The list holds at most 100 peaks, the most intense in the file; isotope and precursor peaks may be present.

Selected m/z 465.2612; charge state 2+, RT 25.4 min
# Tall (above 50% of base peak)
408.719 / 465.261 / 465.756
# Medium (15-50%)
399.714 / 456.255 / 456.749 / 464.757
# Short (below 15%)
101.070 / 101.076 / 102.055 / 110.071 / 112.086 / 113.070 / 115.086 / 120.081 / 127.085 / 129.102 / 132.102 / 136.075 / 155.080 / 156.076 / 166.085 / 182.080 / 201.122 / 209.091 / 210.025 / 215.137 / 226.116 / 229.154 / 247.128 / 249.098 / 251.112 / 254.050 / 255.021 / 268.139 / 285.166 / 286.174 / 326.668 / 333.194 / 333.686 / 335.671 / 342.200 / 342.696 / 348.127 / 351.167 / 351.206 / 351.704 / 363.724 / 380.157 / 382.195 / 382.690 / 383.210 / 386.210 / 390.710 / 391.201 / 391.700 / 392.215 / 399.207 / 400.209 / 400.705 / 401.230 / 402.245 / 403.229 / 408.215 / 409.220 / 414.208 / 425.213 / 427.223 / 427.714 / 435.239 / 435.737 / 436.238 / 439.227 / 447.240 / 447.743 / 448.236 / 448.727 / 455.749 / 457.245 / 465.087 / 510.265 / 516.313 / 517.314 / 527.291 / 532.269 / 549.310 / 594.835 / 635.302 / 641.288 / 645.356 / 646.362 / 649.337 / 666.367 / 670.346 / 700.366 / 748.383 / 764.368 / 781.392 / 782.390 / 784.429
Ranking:
#1 QRELRDL, probability 99%
Modified residues: none
Formula: C38H68N14O13
Monoisotopic mass: 928.5090 Da
Precursor mass error: -1.3 ppm
Intensity explained: 44%
Bonds covered: 6 of 6
From protein: Alpha-internexin (INA, Q16352)
Protein's organism: Homo sapiens
Measured neutral mass: 928.508 Da
Order not shown by the fragments: none
What each peak is: a1 = 101.070, imm(E) = 102.055, imm(R-NH3) = 112.086, y1 = 132.102, y2 = 247.128, b2-NH3 = 268.139, b2 = 285.166, b5-H2O++ = 333.194, b5-NH3++ = 333.686, b5++ = 342.200, a3 = 386.210, b6-H2O++ = 390.710, b6-NH3++ = 391.201, b6-NH3++ 13C = 391.700, b6++ = 399.714, y6++ = 401.230, y3 = 403.229, b3 = 414.208, parent-H2O++ = 456.255, parent-NH3++ = 456.749, parent++ = 465.261, b4-NH3 = 510.265, y4 = 516.313, y4 13C = 517.314, b4 = 527.291, y5 = 645.356, y5 13C = 646.362, b5-NH3 = 666.367, b6-NH3 = 781.392, b6-NH3 13C = 782.390, y6-NH3 = 784.429

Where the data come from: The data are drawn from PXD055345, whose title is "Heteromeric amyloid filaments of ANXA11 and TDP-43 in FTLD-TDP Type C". The sample was prepared from Homo sapiens. The sample: material: prefrontal cortex, sarkosyl-insoluble filament extract; clinical group: FTLD-TDP type C; extract: sarkosyl-insoluble, chymotrypsin digest; fraction: 1. The protease used was chymotrypsin. MS2 spectra: HCD, acquired on Q Exactive Plus.